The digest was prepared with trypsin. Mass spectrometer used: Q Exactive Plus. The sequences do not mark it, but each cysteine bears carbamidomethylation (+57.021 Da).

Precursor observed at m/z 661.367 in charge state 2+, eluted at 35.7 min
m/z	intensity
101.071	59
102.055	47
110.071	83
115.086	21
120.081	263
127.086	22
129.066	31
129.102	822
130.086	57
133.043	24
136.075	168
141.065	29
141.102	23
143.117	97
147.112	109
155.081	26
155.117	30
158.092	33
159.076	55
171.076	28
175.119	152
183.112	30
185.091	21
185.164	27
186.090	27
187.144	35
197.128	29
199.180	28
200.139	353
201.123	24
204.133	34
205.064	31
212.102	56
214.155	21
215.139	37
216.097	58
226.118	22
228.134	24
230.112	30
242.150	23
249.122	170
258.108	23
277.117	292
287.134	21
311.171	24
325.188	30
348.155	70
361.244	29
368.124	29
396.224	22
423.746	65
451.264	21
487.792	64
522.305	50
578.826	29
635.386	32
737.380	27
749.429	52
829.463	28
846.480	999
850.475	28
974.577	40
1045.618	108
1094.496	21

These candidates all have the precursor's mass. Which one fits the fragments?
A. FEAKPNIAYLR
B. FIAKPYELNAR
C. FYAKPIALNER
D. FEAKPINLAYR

FEAKPNIAYLR (A). A count of matched b and y ions gives 12 for A, 1 for B, 2 for C and 10 for D.

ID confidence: near certain
Ions assigned:
- y1+, 175.119
- y3+, 451.264
- y4+, 522.305
- y5+, 635.386
- y6+, 749.429
- y7+, 846.480
- y7++, 423.746
- y8+, 974.577
- y8++, 487.792
- y9+, 1045.618
- b2+, 277.117
- b3+, 348.155
- y1-NH3+, 158.092
- y7-NH3+, 829.463
- y10-H2O++, 578.826
- a2+, 249.122
- internal AK, 200.139
- internal PN, 212.102
- internal NI, 228.134
- internal PNI, 325.188
- internal PNIA, 396.224
- immonium E, 102.055
- immonium F, 120.081
- immonium Y, 136.075